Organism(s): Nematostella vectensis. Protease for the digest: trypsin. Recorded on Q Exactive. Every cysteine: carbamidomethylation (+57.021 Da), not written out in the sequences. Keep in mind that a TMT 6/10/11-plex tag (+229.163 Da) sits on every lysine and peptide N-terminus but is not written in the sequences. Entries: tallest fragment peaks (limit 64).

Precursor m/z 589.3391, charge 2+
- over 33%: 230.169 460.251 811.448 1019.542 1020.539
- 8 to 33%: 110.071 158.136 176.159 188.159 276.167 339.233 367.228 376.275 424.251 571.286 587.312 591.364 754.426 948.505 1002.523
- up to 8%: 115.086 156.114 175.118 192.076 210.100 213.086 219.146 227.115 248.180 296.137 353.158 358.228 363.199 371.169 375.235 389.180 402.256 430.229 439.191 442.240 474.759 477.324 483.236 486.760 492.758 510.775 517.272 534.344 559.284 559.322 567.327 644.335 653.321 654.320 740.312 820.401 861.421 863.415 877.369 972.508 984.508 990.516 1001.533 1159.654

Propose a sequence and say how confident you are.
HGYGGTK (prob. 0.99)

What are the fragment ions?
376.275 [y1], 477.324 [y2], 534.344 [y3], 591.364 [y4], 754.426 [y5], 811.448 [y6], 367.228 [b1], 424.251 [b2], 587.312 [b3], 644.335 [b4], 339.233 [a1], 559.322 [a3], 110.071 [H immonium], 230.169 [intact tag]

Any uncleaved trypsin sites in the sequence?
The peptide contains none.

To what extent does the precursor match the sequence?
The expected m/z is 589.3401, making the error -1.7 ppm.

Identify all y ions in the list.
y1, y2, y3, y4, y5 and y6.

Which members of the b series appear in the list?
b1, b2, b3 and b4.